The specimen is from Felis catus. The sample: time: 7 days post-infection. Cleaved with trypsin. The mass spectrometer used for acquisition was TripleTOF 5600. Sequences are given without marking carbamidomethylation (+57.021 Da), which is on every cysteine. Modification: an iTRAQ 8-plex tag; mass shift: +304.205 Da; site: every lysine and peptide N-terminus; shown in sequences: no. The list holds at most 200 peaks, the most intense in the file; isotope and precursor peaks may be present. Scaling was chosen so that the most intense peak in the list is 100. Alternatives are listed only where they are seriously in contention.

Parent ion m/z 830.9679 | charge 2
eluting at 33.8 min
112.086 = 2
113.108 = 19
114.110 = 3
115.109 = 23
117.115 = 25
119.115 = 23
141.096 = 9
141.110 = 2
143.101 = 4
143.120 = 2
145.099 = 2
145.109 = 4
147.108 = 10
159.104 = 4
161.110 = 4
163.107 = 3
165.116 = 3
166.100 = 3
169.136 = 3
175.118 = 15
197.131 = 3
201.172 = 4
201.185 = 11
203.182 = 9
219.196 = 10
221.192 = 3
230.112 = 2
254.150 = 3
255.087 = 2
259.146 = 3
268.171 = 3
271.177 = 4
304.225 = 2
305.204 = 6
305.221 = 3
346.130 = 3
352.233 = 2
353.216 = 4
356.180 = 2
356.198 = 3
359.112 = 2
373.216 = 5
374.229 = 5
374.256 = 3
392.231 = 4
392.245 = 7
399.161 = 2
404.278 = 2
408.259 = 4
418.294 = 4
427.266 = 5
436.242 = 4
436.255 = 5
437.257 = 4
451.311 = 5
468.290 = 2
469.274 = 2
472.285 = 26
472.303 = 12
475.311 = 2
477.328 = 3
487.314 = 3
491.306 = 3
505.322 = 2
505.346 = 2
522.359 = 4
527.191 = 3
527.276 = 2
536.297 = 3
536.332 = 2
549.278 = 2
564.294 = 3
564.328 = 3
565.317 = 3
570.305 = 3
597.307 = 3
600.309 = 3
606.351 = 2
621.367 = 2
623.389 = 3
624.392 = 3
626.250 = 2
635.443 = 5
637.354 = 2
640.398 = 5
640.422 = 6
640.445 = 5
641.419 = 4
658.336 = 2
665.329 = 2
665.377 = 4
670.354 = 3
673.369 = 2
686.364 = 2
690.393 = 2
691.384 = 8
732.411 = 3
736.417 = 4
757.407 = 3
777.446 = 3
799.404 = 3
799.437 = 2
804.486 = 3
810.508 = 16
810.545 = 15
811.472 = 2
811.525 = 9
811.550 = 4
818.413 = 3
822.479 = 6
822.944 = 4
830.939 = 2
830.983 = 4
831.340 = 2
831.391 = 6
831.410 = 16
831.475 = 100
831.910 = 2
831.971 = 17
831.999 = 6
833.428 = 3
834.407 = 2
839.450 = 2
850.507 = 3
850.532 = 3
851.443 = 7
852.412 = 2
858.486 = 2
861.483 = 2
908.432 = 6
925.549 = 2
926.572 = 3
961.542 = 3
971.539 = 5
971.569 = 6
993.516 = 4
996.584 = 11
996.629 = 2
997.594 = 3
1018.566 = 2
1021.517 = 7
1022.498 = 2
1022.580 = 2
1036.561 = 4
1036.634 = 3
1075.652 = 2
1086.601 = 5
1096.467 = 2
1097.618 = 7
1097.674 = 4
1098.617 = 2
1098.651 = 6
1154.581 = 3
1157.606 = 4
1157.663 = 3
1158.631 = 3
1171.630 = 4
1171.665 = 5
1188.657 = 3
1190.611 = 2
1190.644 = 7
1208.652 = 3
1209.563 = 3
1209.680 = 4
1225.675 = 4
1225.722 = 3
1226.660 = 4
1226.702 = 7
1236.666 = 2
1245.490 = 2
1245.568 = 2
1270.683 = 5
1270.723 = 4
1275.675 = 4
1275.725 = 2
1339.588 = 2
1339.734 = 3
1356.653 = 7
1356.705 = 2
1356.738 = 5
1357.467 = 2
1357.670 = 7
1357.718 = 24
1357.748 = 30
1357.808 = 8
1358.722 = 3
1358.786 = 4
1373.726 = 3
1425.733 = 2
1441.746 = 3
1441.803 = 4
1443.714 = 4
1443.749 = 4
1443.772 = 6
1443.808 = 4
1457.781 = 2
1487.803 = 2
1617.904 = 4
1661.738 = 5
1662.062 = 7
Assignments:
112.086	Imm-R-NH3
113.108	reporter ion
114.110	reporter ion
115.109	reporter ion
117.115	reporter ion
119.115	reporter ion
175.118	y1
271.177	y2-NH3
408.259	a1
427.266	y4-NH3
436.255	b1
623.389	y6-NH3
637.354	a3
640.398	y6
810.508	y8
908.432	b6
925.549	y9
993.516	a7
996.584	y10
997.594	y10 isotope
1021.517	b7
1097.618	y11
1098.617	y11 isotope
1208.652	y12-NH3
1225.675	y12
1356.705	b11-NH3
1373.726	b11
Call: MQTADGLPVGVLR
Assignment confidence: near certain, 99%
PTMs: only the fixed ones | Species: Felis catus | Observed mass: 1659.921 Da | Order taken from the database: P8-V11